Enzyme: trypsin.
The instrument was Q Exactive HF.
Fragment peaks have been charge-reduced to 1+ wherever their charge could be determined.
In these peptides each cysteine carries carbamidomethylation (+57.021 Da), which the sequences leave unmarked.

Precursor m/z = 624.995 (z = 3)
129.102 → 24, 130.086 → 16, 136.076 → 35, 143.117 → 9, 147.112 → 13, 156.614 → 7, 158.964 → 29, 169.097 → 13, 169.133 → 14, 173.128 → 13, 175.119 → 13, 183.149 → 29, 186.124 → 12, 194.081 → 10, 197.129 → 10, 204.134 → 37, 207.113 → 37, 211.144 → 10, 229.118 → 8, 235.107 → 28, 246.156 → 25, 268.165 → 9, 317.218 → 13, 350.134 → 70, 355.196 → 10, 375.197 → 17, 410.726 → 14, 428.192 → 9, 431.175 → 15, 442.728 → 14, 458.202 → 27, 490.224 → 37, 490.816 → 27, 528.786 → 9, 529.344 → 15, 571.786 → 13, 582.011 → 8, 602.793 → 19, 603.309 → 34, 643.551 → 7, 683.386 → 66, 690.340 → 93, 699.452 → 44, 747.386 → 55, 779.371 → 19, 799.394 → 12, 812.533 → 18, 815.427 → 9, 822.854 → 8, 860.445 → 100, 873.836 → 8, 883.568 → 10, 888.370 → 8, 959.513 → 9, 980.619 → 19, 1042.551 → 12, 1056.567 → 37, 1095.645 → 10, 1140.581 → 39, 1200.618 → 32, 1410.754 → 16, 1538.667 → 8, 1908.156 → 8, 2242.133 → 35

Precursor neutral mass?
In daltons, 1871.963, from (m/z − 1.00728) × 3.

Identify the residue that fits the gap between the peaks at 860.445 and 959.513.
The gap comes to 99.068. The residue that fits is valine (V), residue mass 99.068.

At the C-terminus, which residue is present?
R, arginine.

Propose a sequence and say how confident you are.
AYDLPIGSPVGISIDEAR
Reliability: 99%

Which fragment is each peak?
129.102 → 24 ?, 130.086 → 16 ?, 136.076 → 35 Imm-Y, 143.117 → 9 ?, 147.112 → 13 ?, 156.614 → 7 ?, 158.964 → 29 ?, 169.097 → 13 ?, 169.133 → 14 PV-CO internal, 173.128 → 13 ?, 175.119 → 13 y1, 183.149 → 29 LP-CO internal, 186.124 → 12 ?, 194.081 → 10 ?, 197.129 → 10 PV internal, 204.134 → 37 ?, 207.113 → 37 a2, 211.144 → 10 LP internal, 229.118 → 8 DL internal, 235.107 → 28 b2, 246.156 → 25 y2, 268.165 → 9 PIG internal, 317.218 → 13 ?, 350.134 → 70 b3, 355.196 → 10 PIGS internal, 375.197 → 17 y3, 410.726 → 14 ?, 428.192 → 9 ?, 431.175 → 15 ?, 442.728 → 14 ?, 458.202 → 27 ?, 490.224 → 37 y4, 490.816 → 27 ?, 528.786 → 9 y10^2+, 529.344 → 15 ?, 571.786 → 13 ?, 582.011 → 8 ?, 602.793 → 19 ?, 603.309 → 34 y5, 643.551 → 7 ?, 683.386 → 66 ?, 690.340 → 93 y6, 699.452 → 44 ?, 747.386 → 55 ?, 779.371 → 19 ?, 799.394 → 12 b8-H2O, 812.533 → 18 ?, 815.427 → 9 ?, 822.854 → 8 ?, 860.445 → 100 y8, 873.836 → 8 ?, 883.568 → 10 ?, 888.370 → 8 ?, 959.513 → 9 y9, 980.619 → 19 ?, 1042.551 → 12 ?, 1056.567 → 37 y10, 1095.645 → 10 ?, 1140.581 → 39 ?, 1200.618 → 32 y12, 1410.754 → 16 y14, 1538.667 → 8 ?, 1908.156 → 8 ?, 2242.133 → 35 ?